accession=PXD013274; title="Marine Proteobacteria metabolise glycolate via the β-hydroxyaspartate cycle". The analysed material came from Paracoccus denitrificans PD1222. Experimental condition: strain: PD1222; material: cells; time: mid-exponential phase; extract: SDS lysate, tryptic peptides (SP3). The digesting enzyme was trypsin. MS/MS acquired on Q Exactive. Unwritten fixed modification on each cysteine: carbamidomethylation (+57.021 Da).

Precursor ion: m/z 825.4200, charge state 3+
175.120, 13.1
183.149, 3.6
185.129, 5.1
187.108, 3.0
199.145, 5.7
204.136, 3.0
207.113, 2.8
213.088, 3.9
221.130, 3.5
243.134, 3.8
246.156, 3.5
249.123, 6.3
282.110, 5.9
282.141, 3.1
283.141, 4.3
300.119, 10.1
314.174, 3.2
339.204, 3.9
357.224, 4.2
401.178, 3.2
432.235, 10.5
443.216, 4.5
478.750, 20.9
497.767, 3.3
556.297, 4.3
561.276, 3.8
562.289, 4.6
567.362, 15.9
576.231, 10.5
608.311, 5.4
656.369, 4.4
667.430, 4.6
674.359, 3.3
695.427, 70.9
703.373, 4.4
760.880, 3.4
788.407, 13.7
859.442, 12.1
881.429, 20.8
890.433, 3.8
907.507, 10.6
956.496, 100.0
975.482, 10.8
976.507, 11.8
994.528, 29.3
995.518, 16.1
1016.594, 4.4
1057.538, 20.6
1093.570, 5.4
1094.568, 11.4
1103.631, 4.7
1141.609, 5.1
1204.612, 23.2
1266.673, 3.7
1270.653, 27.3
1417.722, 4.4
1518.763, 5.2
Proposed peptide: RLSPIQPDSFEFTPANLEWAR (99%)
Modified residues: none; Calculated mass: 2473.2390 Da; Backbone bonds with an ion: 16 of 20; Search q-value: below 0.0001; Taxon: Paracoccus denitrificans; Order not fixed by the main ion series: R1-S3, P4-I5, P7-D8
Fragment annotation: y_8+ (956.496), b_6+ (695.427), b_9+ (994.528), b_11+ (1270.653), y_10+ (1204.612), y_8++ (478.750), y_15-H2O++ (881.429), y_9+ (1057.538), b_5+ (567.362), y_6+ (788.407), y_1+ (175.120), y_7+ (859.442), b_9-H2O+ (976.507), b_8+ (907.507), internal PDSFE (576.231), y_3+ (432.235), internal PDS (300.119), internal FT (249.123), internal PDS-H2O (282.110), b_13+ (1518.763), b_10+ (1141.609), a_6+ (667.430), b_10-H2O++ (562.289), b_12+ (1417.722), internal PAN (283.141), b_3+ (357.224), b_6-H2O++ (339.204), internal PD (213.088), internal LE (243.134), y_15++ (890.433), y_4+ (561.276), y_2+ (246.156), internal FT-CO (221.130), y_5+ (674.359), b_9++ (497.767)